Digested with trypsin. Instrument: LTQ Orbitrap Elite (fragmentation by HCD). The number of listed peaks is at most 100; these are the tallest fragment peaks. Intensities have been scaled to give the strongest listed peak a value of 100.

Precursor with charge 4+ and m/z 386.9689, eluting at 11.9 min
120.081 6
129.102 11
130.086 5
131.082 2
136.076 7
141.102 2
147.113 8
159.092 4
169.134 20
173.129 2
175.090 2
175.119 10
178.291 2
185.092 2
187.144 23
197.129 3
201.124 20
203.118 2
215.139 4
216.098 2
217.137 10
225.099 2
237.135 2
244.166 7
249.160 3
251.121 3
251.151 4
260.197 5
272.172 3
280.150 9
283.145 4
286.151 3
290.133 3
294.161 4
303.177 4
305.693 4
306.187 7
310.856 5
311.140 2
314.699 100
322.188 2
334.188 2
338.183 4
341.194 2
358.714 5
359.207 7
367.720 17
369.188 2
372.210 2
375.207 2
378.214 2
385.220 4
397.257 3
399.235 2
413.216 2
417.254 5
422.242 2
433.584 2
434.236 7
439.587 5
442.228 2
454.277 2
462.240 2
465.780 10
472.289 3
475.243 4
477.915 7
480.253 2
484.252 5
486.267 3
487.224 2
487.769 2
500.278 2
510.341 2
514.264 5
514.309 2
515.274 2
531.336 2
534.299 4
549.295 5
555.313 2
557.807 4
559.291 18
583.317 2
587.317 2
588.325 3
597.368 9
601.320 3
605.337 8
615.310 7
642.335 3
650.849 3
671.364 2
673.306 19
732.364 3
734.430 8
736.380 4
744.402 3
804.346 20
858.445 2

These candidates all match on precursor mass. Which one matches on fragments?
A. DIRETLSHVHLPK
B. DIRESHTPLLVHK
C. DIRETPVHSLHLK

C, which is DIRETPVHSLHLK. Compare the matched b and y ions: 8 for A, 4 for B and 14 for C.

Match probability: 0.99
Peaks accounted for: a2 (201.12), y6++ (367.72), y1-H2O (129.10), y8++ (465.78), y5 (597.37), y1 (147.11), y6 (734.43), b5 (615.31), y6-NH3++ (359.21), y11+++ (439.59), y2 (260.20), int. RETP (484.25), b4 (514.26), y1-NH3 (130.09), y8+++ (310.86), y6-H2O++ (358.71), y7++ (417.25), int. HSL (338.18), int. HSLH (475.24), b3 (385.22), a4 (486.27), y3 (397.26), a5 (587.32), int. PVHSLH (671.36), int. PVH (334.19), y4 (510.34), int. IRE (399.24)